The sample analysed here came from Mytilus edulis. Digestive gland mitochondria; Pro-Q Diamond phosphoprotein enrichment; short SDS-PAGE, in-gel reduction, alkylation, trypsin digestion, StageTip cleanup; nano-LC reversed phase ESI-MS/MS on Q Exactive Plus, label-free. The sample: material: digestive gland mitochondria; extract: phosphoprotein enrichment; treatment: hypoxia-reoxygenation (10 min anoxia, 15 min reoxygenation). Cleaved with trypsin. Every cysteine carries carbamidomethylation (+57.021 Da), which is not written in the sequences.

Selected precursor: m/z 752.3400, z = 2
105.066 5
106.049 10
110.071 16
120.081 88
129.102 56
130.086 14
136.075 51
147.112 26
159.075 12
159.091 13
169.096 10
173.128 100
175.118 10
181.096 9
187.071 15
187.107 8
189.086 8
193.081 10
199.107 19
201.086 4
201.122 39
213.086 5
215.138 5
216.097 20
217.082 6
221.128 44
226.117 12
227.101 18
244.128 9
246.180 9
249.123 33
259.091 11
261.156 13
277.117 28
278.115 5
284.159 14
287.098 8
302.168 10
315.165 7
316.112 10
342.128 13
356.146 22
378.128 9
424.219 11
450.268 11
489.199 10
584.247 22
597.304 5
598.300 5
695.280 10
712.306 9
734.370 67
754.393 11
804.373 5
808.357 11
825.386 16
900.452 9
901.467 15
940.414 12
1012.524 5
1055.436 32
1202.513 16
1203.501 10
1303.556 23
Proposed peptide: SITFDDLQCYNK
Certainty: near certain
Error: -3.8 ppm
Share of listed intensity explained: 59%
Ion assignments: imm F at 120.08 | y1-H2O at 129.10 | y1-NH3 at 130.09 | imm Y at 136.08 | y1 at 147.11 | a2 at 173.13 | b2 at 201.12 | int IT at 215.14 | int TF-CO at 221.13 | y2-NH3 at 244.13 | int TF at 249.12 | y2 at 261.16 | int YN at 278.12 | b3-H2O at 284.16 | b3 at 302.17 | int FDD at 378.13 | y3 at 424.22 | y4 at 584.25 | y5-NH3 at 695.28 | y5 at 712.31 | y6-NH3 at 808.36 | y6 at 825.39 | y7 at 940.41 | y8 at 1055.44 | y9 at 1202.51 | y10 at 1303.56